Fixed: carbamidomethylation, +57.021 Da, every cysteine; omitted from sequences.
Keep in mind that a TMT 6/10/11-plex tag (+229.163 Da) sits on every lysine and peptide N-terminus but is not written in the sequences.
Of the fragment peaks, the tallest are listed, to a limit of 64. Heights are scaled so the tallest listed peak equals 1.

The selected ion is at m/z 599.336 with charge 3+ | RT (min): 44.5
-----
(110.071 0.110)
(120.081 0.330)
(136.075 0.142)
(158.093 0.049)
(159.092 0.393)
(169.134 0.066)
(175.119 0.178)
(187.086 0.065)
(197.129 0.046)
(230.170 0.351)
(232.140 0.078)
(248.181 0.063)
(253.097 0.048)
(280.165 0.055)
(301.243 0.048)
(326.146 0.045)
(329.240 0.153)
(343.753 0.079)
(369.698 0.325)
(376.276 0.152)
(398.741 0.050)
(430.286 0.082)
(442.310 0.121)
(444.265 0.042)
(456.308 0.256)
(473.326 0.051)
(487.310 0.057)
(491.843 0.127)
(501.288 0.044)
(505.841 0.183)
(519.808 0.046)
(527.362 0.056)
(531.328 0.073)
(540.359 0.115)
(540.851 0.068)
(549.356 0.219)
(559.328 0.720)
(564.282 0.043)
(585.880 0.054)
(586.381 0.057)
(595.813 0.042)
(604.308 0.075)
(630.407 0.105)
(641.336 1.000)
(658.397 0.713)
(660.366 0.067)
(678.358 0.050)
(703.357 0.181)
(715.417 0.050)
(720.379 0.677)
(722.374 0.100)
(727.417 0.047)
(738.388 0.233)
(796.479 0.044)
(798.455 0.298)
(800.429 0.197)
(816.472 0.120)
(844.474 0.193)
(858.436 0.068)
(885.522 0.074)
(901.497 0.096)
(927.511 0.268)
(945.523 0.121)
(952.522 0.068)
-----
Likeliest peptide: VTEVWTLPQVAGQ(-17.03)R
Chance of being right: 0.70
Could also be: VTEVWTLPQ(-17.03)VAGQR (0.05); none of these (0.25)
Fragment assignments under the best match:
175.12 → y1
641.34 → y6
738.39 → y7
369.70 → y7^2
952.52 → y9
329.24 → b1
430.29 → b2
559.33 → b3
658.40 → b4
844.47 → b5
945.52 → b6
158.09 → y1-NH3
326.15 → y3-NH3
927.51 → b6-H2O
301.24 → a1
531.33 → a3
159.09 → W immonium
230.17 → tag ion

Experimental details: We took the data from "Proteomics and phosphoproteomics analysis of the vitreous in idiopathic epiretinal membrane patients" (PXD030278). Sample organism: Homo sapiens. Conditions of this sample: material: vitreous humor. Peptides were produced with trypsin as the protease. Spectra were acquired by HCD fragmentation; the instrument was Orbitrap Exploris 480.